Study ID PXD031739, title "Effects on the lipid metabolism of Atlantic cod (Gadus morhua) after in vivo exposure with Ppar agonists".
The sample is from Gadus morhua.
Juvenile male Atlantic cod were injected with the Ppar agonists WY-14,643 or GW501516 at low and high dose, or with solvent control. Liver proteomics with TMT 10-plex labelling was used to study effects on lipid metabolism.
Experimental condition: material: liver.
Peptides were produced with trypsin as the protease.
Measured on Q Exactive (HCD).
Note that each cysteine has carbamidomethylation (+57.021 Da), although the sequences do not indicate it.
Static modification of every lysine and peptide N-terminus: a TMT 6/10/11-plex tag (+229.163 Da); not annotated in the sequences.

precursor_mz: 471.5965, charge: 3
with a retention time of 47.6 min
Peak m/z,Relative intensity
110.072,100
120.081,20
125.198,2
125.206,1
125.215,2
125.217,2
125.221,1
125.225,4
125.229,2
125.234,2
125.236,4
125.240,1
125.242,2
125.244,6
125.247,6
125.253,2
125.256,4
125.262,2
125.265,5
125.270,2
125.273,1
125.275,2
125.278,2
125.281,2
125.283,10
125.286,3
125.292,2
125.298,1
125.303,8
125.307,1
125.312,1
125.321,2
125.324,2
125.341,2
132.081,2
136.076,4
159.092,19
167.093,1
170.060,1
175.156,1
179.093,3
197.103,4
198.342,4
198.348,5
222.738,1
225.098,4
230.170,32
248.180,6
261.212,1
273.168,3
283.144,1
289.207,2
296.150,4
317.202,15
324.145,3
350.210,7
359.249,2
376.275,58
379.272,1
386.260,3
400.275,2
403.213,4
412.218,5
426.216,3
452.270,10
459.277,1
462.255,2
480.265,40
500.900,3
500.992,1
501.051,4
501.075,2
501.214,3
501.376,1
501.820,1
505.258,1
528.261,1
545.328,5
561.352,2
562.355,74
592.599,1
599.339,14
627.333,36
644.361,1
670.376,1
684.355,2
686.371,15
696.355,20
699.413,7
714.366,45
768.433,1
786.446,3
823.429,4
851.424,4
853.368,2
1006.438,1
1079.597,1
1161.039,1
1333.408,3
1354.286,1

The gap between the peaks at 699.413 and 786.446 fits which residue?
Observed 87.033, residue mass 87.032, matched to serine (S).

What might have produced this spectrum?
SYFSHWK (99%)

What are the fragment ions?
imm. H = 110.072; y(2) = 562.355; y(1) = 376.275; b(4) = 714.366; b(2) = 480.265; b(3) = 627.333; tag ion = 230.170; b(4)-H2O = 696.355; imm. F = 120.081; imm. W = 159.092; a(4) = 686.371; b(1) = 317.202; a(3) = 599.339; a(2) = 452.270; y(3) = 699.413; y(3)++ = 350.210; y(2)-NH3 = 545.328; HW-CO internal = 296.150; imm. Y = 136.076; SH internal = 225.098; a(5) = 823.429; SH-CO internal = 197.103; b(5) = 851.424; y(2)-NH3++ = 273.168; b(5)++ = 426.216; y(4) = 786.446; HW internal = 324.145; a(1) = 289.207; b(2)-H2O = 462.255; y(1)-NH3 = 359.249; y(4)-H2O = 768.433

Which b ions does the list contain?
b1, b2, b3, b4 and b5.

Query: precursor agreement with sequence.
Calculated m/z: 471.5957; error: +1.6 ppm.